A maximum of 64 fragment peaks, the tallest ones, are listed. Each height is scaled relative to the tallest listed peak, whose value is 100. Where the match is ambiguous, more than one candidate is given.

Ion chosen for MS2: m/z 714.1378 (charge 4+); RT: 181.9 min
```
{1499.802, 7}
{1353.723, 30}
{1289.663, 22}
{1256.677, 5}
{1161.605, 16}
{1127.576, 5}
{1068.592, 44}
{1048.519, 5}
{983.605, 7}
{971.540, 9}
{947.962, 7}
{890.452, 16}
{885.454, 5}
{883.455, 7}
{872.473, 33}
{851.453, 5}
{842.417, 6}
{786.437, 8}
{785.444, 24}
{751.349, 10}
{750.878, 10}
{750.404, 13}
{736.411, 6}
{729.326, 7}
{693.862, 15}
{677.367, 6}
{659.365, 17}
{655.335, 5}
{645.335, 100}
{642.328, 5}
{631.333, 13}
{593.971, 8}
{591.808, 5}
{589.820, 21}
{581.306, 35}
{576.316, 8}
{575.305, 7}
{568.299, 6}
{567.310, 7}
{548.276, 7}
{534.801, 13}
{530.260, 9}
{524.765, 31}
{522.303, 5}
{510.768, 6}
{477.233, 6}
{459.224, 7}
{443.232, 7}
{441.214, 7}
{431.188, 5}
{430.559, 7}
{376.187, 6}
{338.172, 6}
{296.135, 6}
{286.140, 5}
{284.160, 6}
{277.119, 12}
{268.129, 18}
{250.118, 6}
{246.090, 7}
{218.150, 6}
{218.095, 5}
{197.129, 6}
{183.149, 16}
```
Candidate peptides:
1. TGHILHPEYLQPLPSTPVSPIELDAK selected as M+1 (confidence 90%)
Mods: none | Molecular formula: C131H206N32O39 | Intensity explained: 66% | Bonds covered: 16 of 25 | From protein: Zinc finger protein 503 (ZNF503, Q96F45)
Fragment matches:
218.15,y2
575.31,y5
785.44,y7
872.47,y8
971.54,y9
1068.59,y10
534.80,y10 2+
1256.68,y12
1353.72,y13
677.37,y13 2+
296.14,b3
522.30,b5
659.37,b6
885.45,b8
443.23,b8 2+
1048.52,b9
524.77,b9 2+
1161.61,b10
581.31,b10 2+
1289.66,b11
645.34,b11 2+
430.56,b11 3+
693.86,b12 2+
1499.80,b13
750.40,b13 2+
576.32,y11-H2O 2+
197.13,PV internal
268.13,PST-H2O internal
284.16,PVS internal
286.14,PST internal
568.30,PIELD internal

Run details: In terms of species, the sample is from Homo sapiens. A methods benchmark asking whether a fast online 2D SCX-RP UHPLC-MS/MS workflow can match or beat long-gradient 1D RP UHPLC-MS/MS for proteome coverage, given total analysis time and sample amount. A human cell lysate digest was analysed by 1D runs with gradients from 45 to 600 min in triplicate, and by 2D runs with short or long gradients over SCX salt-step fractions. Experimental condition: material: cell lysate tryptic digest; method: 1D RP UHPLC-MS/MS, 360 min gradient. The protease used was trypsin. Which fragmentation method? HCD.